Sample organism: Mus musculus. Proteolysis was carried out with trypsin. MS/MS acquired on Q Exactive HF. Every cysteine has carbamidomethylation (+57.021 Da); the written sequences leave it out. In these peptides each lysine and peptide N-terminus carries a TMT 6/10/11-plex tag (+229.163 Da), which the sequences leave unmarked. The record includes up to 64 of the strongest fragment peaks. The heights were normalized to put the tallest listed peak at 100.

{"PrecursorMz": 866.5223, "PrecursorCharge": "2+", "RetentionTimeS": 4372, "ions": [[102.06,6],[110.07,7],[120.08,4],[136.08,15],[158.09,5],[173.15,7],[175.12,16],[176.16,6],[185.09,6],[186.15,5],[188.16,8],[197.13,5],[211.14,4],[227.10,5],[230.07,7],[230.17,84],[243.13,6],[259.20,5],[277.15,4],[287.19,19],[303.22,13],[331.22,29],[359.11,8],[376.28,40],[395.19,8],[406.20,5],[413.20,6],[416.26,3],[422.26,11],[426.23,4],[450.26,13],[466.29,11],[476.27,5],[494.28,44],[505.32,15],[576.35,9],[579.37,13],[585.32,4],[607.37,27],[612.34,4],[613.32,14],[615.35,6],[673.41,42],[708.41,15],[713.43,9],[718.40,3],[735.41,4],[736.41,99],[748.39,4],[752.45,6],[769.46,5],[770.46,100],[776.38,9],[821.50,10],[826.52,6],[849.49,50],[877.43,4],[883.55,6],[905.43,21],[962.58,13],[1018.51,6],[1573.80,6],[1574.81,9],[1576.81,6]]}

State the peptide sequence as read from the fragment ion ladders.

The precursor ion (m/z 866.5223, charge 2+) has a neutral mass of 1731.030 Da.

y ions in order from the C-terminus, measured from water plus a proton (19.018):
y1 376.28: +357.26 = K(+229.16)
y2 505.32: +129.04 = E
y3 576.35: +71.03 = A
y4 673.41: +97.06 = P
y5 770.46: +97.05 = P
y6 883.55: +113.09 = L/I
Taking the last y ion from MH+ leaves 848.49 = an unread stretch

Starting from a proton (1.007), the b series reads from the N-terminus:
b1 331.22: +330.21 = T with the terminal +229.16
b2 494.28: +163.06 = Y
b3 607.37: +113.09 = L/I
b4 736.41: +129.04 = E
b5 849.49: +113.08 = L/I
b6 962.58: +113.09 = L/I

For the matched peptide, TYIELLPPAEK, the calculated mass is 1731.022 Da. The steps do not tell L from I, so the letters chosen there are not shown by the ladders.

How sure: confident, 99%
Identified fragments:
376.28 → y1
505.32 → y2
576.35 → y3
673.41 → y4
770.46 → y5
883.55 → y6
331.22 → b1
494.28 → b2
607.37 → b3
736.41 → b4
849.49 → b5
962.58 → b6
752.45 → y5-H2O
476.27 → b2-H2O
718.40 → b4-H2O
303.22 → a1
466.29 → a2
579.37 → a3
708.41 → a4
821.50 → a5
211.14 → int LP
243.13 → int IE
277.15 → int YI
395.19 → int PPAE
406.20 → int YIE
102.06 → Imm-E
136.08 → Imm-Y
230.17 → cleaved tag
Another precursor seems to contribute: GYYYEIPSIGAIR [z=2] - y1 175.12, y4 416.26, b2 450.26, b3 613.32, y7 713.43, b4 776.38, y8 826.52, b5 905.43, b6 1018.51